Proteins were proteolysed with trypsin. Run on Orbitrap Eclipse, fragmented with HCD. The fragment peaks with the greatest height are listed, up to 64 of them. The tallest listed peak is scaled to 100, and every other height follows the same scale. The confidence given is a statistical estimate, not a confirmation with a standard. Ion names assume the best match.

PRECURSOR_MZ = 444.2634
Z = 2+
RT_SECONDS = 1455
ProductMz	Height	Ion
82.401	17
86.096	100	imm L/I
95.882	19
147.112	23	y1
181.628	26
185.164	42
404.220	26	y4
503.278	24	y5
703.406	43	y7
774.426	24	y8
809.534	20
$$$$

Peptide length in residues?
Residues: 9.

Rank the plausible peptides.
LASIVAGEK (99%)

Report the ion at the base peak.
The peak at m/z 86.096 is assigned to imm L/I, which represents the immonium ion of leucine or isoleucine.

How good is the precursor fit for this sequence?
Computed m/z 444.2635, giving -0.2 ppm error.